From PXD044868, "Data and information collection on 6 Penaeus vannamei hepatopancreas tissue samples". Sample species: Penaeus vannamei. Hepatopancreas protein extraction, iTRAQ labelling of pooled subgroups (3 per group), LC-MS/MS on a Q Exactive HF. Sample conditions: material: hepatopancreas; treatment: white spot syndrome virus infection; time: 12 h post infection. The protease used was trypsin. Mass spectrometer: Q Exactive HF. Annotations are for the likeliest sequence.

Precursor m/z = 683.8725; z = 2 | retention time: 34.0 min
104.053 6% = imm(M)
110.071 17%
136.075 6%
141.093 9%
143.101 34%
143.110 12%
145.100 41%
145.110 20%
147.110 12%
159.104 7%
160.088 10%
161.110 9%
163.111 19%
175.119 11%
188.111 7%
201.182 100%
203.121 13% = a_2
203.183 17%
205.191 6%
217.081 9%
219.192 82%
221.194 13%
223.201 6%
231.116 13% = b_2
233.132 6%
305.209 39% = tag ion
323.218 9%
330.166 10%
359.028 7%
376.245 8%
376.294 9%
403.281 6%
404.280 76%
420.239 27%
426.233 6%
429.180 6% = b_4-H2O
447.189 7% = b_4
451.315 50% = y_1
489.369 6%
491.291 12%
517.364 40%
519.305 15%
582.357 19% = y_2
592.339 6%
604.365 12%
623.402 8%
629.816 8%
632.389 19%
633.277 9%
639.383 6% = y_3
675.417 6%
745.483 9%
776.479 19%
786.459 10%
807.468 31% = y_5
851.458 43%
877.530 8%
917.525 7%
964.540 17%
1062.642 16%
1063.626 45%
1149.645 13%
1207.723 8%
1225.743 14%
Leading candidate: MVSELPAGMK(itraq8) [90%]
PTMs: an iTRAQ 8-plex tag on K10; Mass error: +0.1 ppm; Share of listed intensity explained: 17%; Cleavages seen: 6 of 9; From protein: Laminin subunit alpha (C7M84_002668, A0A423TQC0); Order not shown by the fragments: M1-V2, S3-E4, P6-A7